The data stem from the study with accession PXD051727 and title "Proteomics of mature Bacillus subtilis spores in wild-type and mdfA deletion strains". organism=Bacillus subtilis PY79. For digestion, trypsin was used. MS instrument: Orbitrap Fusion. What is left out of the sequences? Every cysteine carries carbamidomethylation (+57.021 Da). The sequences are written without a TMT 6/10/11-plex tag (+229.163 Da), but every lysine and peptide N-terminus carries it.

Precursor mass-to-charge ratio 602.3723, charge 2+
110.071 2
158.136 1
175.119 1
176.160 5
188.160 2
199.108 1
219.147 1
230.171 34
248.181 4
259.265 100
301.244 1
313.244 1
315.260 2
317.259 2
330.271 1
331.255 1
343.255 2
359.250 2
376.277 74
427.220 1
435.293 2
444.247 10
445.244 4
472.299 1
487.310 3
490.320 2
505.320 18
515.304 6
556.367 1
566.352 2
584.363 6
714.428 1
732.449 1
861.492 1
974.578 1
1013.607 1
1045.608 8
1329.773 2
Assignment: LEELGGK - 95%
Molecular formula: C48[13C]8H96N10[15N]2O16
Calculated monoisotopic mass: 1202.7276 Da
Precursor mass error: +2.0 ppm
Explained intensity: 39%
Cleavages seen: 4 of 6
Organism: Bacillus subtilis
Peaks accounted for:
230.171,tag ion
315.260,a1
343.255,b1
359.250,y1-NH3
376.277,y1
472.299,b2
490.320,y3
714.428,b4
732.449,y5
861.492,y6